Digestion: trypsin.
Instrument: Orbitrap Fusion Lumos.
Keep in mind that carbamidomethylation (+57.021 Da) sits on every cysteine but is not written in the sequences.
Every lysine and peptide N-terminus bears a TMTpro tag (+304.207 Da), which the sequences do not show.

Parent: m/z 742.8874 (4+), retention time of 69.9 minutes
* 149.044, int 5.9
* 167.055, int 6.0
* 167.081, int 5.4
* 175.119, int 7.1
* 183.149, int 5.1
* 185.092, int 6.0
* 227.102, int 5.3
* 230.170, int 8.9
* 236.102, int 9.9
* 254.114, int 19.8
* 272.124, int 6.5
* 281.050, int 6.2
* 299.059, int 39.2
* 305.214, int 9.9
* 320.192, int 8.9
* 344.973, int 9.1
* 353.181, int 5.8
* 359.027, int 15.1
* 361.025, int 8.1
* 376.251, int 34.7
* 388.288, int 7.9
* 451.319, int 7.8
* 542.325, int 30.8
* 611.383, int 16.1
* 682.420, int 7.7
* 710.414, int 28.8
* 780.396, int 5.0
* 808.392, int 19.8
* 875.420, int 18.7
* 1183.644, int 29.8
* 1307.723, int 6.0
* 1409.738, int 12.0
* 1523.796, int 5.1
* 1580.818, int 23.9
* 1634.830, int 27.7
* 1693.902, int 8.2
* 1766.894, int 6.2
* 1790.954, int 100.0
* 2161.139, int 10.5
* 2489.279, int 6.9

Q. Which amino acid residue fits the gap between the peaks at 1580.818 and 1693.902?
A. Gap 113.084: leucine or isoleucine (L/I), residue mass 113.084.

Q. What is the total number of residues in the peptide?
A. 23 residues long.

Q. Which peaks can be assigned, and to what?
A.
y(1) +R: 175.119
y(8): 875.420
y(9) +K: 1307.723
y(11) +SE: 1523.796
y(12) +G: 1580.818
y(13) +L: 1693.902
y(14) +P: 1790.954
y(18): 2161.139
b(1) +A: 376.251
b(5): 808.392
b(3)-98: 542.325
b(5)-98: 710.414
a(5): 780.396
int. PS-18: 167.081
int. PS: 185.092
int. PSS-18: 254.114
int. PSS: 272.124
int. PAPS: 353.181
cleaved tag: 305.214

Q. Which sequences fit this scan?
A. APS(ph)PAPSSVPLGSEKPSSVSQDR (0.99)

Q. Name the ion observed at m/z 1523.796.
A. m/z 1523.796 is due to y(11), that is, the last 11 residues (SEKPSSVSQDR), charge 1+.

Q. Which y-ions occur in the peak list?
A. y1, y8, y9, y11, y12, y13, y14 and y18.

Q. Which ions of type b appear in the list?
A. b1 and b5.